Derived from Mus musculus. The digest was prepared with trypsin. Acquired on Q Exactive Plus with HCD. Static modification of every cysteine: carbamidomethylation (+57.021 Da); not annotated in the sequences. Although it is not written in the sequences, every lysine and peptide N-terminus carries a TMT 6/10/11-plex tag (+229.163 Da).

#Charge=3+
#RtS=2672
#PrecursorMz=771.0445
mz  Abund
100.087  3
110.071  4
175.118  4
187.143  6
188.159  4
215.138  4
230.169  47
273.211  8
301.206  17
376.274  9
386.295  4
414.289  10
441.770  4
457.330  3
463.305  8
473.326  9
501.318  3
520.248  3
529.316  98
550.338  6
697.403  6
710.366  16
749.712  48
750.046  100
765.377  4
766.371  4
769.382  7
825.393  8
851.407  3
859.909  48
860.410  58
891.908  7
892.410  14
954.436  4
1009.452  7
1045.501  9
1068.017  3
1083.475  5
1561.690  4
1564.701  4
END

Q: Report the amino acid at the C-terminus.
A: Lysine, symbol K.

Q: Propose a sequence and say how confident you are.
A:
1. ALDPAM[Oxidation]REVEEDCSSK	firm, 99%

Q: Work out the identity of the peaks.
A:
cleaved tag	230.169
a1+	273.211
b1+	301.206
y1+	376.274
a2+	386.295
b2+	414.289
y2+	463.305
a3+	501.318
b3+	529.316
y3+	550.338
b5+	697.403
y4+	710.366
precursor-CH4SO+++	749.712
precursor-CH4SO+++ M+1	750.046
y5+	825.393
y13-CH4SO++	859.909
y13-CH4SO++ M+1	860.410
y13++	891.908
y13++ M+1	892.410
y6+	954.436
y7+	1083.475